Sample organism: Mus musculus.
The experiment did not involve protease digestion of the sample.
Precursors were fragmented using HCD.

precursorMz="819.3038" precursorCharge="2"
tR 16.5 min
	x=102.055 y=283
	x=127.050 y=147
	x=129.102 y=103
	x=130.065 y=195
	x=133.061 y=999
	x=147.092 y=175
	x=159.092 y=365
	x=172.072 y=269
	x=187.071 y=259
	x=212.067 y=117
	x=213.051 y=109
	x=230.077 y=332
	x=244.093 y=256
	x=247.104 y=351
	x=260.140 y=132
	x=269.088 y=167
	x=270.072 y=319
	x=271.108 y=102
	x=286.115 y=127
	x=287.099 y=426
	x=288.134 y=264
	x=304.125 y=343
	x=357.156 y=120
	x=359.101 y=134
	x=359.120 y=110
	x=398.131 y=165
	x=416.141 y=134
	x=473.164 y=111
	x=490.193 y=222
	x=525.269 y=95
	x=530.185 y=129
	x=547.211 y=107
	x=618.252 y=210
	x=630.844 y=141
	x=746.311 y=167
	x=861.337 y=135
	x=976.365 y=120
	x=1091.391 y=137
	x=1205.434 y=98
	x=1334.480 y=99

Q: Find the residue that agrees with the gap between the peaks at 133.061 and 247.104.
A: The gap amounts to 114.043; the matching residue is asparagine (N) at residue mass 114.043.

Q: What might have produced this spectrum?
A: WTSDQQDDDGGEGNN (very strong)

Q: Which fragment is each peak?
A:
102.055	E immonium
133.061	y_1
159.092	W immonium
172.072	int(GN)
187.071	int(GE)
230.077	y_2-NH3
244.093	int(DQ)
247.104	y_2
260.140	a_2
286.115	y_3-H2O
287.099	y_3-NH3
288.134	b_2
304.125	y_3
357.156	b_3-H2O
359.120	int(QDD)
416.141	y_4-NH3
473.164	y_5-NH3
490.193	b_4
530.185	y_6-NH3
547.211	y_6
618.252	b_5
746.311	b_6
861.337	b_7
976.365	b_8
1091.391	b_9
1205.434	b_11
1334.480	b_12

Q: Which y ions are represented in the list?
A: y1, y2, y3 and y6.

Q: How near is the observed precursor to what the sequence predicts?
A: Error +3.5 ppm vs. calculated m/z 819.3010.